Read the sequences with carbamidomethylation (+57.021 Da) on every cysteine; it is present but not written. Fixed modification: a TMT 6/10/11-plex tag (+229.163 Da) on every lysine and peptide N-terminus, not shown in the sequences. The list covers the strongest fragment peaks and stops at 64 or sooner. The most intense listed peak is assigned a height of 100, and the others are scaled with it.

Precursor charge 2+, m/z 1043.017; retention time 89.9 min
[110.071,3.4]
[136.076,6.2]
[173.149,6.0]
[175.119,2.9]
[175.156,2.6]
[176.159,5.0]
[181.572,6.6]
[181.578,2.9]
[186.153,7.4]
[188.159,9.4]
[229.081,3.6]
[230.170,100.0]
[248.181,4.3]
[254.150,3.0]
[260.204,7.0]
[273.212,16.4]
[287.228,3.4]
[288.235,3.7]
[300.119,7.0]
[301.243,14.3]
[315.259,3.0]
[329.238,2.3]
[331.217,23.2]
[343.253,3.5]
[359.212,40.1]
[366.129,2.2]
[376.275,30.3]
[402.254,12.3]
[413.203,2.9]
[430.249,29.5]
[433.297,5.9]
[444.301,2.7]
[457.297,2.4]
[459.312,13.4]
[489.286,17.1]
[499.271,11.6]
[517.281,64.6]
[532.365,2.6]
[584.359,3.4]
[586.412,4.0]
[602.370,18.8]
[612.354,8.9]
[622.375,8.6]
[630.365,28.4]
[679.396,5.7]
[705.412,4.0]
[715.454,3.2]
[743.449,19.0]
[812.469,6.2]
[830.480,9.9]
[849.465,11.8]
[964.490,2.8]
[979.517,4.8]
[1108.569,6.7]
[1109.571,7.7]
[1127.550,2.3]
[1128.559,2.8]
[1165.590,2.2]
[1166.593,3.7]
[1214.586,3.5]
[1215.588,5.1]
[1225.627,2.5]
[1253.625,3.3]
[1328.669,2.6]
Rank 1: EASILSYDGSM[Oxidation]YM[Oxidation]K 99%
Mods: oxidation on M11 and oxidation on M13
Formula: C85[13C]8H147N17[15N]2O30S2
Calculated monoisotopic mass: 2084.0212 Da
Bonds covered: 9 of 13
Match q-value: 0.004
Order taken from the database: Y7-D8, S10-M13
Peak annotations:
- imm Y, 136.076
- cleaved tag, 230.170
- a1, 331.217
- b1, 359.212
- internal SYD, 366.129
- y1, 376.275
- a2, 402.254
- b2, 430.249
- y2-64, 459.312
- a3, 489.286
- b3-18, 499.271
- b3, 517.281
- a4, 602.370
- b4-18, 612.354
- y3-64, 622.375
- b4, 630.365
- a5, 715.454
- b5, 743.449
- b6-18, 812.469
- b6, 830.480
- b8, 1108.569
- b8 M+1, 1109.571
- b9, 1165.590

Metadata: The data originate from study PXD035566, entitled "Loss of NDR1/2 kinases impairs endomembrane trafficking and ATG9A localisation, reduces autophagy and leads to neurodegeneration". The sample under study is from Mus musculus. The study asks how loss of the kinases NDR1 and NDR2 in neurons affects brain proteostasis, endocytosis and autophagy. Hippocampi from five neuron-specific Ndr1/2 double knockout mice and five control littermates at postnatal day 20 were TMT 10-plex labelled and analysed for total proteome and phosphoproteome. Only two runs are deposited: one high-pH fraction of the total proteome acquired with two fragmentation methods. Sample conditions: strain: C57BL/6J background; material: hippocampus; time: postnatal day 20; extract: total proteome (phospho-enrichment flow-through), high-pH reversed-phase fraction; tmt mix: 5 control and 5 Ndr1/2 double knockout hippocampi; fraction: high-pH fraction 4. Peptides were produced with trypsin as the protease. Measured on Orbitrap Eclipse (HCD).